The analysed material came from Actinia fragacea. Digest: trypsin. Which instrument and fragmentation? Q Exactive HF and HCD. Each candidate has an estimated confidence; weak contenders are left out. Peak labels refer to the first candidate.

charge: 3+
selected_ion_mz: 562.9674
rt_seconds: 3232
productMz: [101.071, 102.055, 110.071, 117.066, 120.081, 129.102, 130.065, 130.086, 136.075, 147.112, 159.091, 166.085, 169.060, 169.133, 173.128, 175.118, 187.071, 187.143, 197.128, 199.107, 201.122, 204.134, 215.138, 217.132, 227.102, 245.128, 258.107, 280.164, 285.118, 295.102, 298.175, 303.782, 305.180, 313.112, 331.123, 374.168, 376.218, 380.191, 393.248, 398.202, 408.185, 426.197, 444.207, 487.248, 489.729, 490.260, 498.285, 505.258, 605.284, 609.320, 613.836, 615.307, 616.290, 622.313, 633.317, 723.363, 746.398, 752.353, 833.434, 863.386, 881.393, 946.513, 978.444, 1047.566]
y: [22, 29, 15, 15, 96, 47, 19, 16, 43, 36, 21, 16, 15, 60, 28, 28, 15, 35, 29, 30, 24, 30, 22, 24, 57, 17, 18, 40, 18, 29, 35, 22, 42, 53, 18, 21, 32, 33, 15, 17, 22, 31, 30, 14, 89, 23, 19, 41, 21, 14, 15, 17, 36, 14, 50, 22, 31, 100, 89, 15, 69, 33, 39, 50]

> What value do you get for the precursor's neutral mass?
M = (m/z − 1.00728) × 3 = 1685.880 Da.

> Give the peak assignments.
147.11  y1
204.13  y2
305.18  y3
376.22  y4
505.26  y5
633.32  y6
746.40  y7
833.43  y8
946.51  y9
1047.57  y10
187.07  b2
331.12  b4
444.21  b5
129.10  y1-H2O
130.09  y1-NH3
487.25  y5-H2O
615.31  y6-H2O
616.29  y6-NH3
613.84  y12-NH3²⁺
169.06  b2-H2O
313.11  b4-H2O
426.20  b5-H2O
622.31  b7-H2O
723.36  b8-H2O
102.06  a1
280.16  internal SIP-H2O
298.18  internal SIP
101.07  imm Q

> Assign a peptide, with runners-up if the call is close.
EGGSIPVTLSLQEATGK
Confidence in the match: 99%
Probable co-eluting peptide: FPEFDLSDR (2+, m/z 563.26): y1 175.12, b2 245.13, b3 374.17, y4 490.26, y5 605.28, y6 752.35, y7 881.39, y8 978.44